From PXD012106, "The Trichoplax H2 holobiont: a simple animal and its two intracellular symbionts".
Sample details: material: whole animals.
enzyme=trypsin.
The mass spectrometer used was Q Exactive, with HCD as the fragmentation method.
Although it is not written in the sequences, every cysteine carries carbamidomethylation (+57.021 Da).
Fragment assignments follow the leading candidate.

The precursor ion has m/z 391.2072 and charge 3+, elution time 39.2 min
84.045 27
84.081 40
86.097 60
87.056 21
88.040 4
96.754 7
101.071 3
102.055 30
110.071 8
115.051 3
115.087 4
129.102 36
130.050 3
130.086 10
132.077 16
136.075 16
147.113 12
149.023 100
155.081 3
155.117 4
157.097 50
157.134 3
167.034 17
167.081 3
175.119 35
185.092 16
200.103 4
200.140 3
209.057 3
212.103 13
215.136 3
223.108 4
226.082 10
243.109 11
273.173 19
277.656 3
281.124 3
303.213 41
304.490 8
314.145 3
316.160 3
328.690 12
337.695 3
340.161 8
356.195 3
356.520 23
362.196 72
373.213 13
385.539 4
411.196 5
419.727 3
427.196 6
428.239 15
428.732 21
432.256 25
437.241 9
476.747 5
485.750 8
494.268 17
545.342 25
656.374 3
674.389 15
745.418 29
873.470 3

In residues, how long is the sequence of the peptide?
10 amino acid residues.

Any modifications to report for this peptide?
No, nothing to report.

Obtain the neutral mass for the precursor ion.
1170.600 Da [(m/z − 1.00728) × 3].

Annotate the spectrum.
y1 at 175.12, y2 at 303.21, y3 at 432.26, y4 at 545.34, y4^2 at 273.17, y5 at 674.39, y5^2 at 337.70, y6 at 745.42, y6^2 at 373.21, y7 at 873.47, y7^2 at 437.24, y8^2 at 494.27, y9^3 at 362.20, b2 at 185.09, b4 at 427.20, y5-H2O at 656.37, y5-H2O^2 at 328.69, y7-H2O^2 at 428.24, y7-NH3^2 at 428.73, y8-NH3^2 at 485.75, b2-H2O at 167.08, b3-H2O at 281.12, a2 at 157.10, int. QA at 200.10, int. PN at 212.10, int. NQ at 243.11, int. NQA at 314.15, int. PNQ at 340.16, int. PNQA at 411.20, immonium E-H2O at 84.05, immonium K-NH3 at 84.08, immonium L/I at 86.10, immonium N at 87.06, immonium Q at 101.07, immonium E at 102.06

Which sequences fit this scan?
SPNQAELEKR, confident